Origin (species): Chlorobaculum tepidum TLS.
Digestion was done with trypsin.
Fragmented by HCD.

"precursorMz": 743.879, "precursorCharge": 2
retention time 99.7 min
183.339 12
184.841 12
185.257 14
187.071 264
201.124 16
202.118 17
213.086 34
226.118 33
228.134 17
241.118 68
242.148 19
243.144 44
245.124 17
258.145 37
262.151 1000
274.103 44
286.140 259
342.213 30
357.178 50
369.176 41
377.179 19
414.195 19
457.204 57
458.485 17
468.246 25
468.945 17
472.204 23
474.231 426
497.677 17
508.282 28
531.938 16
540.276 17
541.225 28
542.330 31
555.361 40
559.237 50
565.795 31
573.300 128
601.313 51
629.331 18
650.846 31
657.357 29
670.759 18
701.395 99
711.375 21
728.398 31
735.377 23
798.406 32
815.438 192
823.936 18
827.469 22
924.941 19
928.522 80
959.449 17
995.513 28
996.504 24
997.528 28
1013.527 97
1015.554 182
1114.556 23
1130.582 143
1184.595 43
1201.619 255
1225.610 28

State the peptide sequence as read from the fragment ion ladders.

Given a precursor m/z of 743.879 and a charge of 2+, the neutral mass equals 1485.743 Da.

y ladder as read from the C-terminus, with water plus a proton (19.018) as the base:
y2 262.151: +243.133 = a mass that would fit D + K, or R + S
y3 377.179: +115.028 = D
y4 474.231: +97.052 = P
y5 573.300: +99.069 = V
y6 701.395: +128.095 = K
y7 815.438: +114.043 = N
y8 928.522: +113.084 = L/I
y9 1015.554: +87.032 = S
y10 1130.582: +115.028 = D
y11 1201.619: +71.037 = A
What is left from the last y ion to MH+: 285.13 = a mass that would fit E + R, or V + W

The b ladder begins at 1.007 (a proton) and is read from the N-terminus:
b 187.071: +186.064 = a mass that would fit W, or A + D, or E + G
b 286.140: +99.069 = V
b 357.178: +71.038 = A
b 472.204: +115.026 = D
b 559.237: +87.033 = S
b 1013.527: +454.290 = an unresolved gap
b 1225.610: +212.083 = a mass that would fit D + P
What is left from the last b ion to MH+ less water: 243.13 = a mass that would fit D + K, or R + S

So far the sequence reads {186.064}VADSLNKVPD{243.133}, with masses in place of the unread parts. Each L may be isoleucine.

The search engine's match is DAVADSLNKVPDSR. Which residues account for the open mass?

The gap of 186.064 is DA, calculated 186.064.
The gap of 243.133 is SR, calculated 243.133.
Peptide mass: 1485.742 Da (calculated).

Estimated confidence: 99%
Peak identities: 187.071 [b2] | 201.124 [internal-SL] | 213.086 [internal-PD] | 228.134 [internal-LN] | 242.148 [internal-AVA] | 243.144 [internal-NK] | 245.124 [y2-NH3] | 258.145 [a3] | 262.151 [y2] | 274.103 [internal-ADS] | 286.140 [b3] | 342.213 [internal-NKV] | 357.178 [b4] | 377.179 [y3] | 457.204 [y4-NH3] | 472.204 [b5] | 474.231 [y4] | 508.282 [y9++] | 541.225 [b6-H2O] | 559.237 [b6] | 565.795 [y10++] | 573.300 [y5] | 601.313 [y11++] | 650.846 [y12++] | 701.395 [y6] | 798.406 [y7-NH3] | 815.438 [y7] | 928.522 [y8] | 995.513 [b10-H2O] | 996.504 [b10-NH3] | 1013.527 [b10] | 1015.554 [y9] | 1130.582 [y10] | 1184.595 [y11-NH3] | 1201.619 [y11] | 1225.610 [b12]